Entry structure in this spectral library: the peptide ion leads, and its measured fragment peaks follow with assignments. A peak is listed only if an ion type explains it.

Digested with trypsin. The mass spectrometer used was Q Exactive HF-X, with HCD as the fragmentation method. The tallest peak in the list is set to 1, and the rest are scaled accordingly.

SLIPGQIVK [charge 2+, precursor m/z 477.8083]
  101.072 [0.02] = imm Q
  129.104 [0.13] = y(1)-H2O+
  130.088 [0.04] = y(1)-NH3+
  147.115 [0.08] = y(1)+
  173.131 [0.58] = a(2)+
  201.126 [0.64] = b(2)+
  246.185 [0.02] = y(2)+
  283.144 [0.22] = PGQ internal
  296.199 [0.01] = b(3)-H2O+
  299.174 [0.01] = GQI internal
  314.210 [0.05] = b(3)+
  321.206 [0.23] = y(6)++
  359.271 [0.03] = y(3)+
  377.748 [0.03] = y(7)++
  396.229 [0.21] = IPGQ internal
  495.298 [0.12] = PGQIV internal
  544.352 [0.06] = y(5)+
  641.406 [1.00] = y(6)+
  754.492 [0.13] = y(7)+
Posterior probability: 0.99